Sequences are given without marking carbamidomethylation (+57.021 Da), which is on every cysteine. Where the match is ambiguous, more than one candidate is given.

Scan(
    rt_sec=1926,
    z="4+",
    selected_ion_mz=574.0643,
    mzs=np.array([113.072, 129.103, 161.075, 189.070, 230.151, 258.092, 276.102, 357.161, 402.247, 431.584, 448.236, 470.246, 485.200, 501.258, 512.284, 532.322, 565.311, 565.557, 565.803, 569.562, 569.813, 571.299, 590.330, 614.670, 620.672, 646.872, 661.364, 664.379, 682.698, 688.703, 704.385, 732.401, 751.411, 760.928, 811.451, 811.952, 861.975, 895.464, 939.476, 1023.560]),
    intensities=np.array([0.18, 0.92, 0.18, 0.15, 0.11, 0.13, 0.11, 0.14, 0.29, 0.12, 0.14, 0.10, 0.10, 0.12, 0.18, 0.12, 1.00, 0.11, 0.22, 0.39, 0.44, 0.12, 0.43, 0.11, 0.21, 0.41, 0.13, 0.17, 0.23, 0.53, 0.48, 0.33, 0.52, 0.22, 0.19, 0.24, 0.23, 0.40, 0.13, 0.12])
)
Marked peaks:
532.322,y4
661.364,y5
732.401,y6
895.464,y7
448.236,y7++
1023.560,y8
512.284,y8++
590.330,y10++
646.872,y11++
431.584,y11+++
704.385,y12++
760.928,y13++
811.451,y14++
861.975,y15++
620.672,y16+++
688.703,y18+++
230.151,b2
571.299,b5
501.258,b9++
569.562,prec-H2O++++
569.813,prec-NH3++++
811.952,y14++ isotope
Best candidate: TKGFHTTIDIGVKYAEKQTR
Reliability: very high
Modified residues: none | Formula: C102H165N29O31 | Theoretical neutral mass: 2292.2226 Da | Bonds covered: 13 of 19 | Protein match: Calponin-3 (CNN3, Q15417) | Measured neutral mass: 2292.228 Da | Order not shown by the fragments: T1-K2, G3-F4, G11-V12, K17-R20

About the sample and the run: Sample from Homo sapiens. The protease used was trypsin. Fragmentation used: HCD.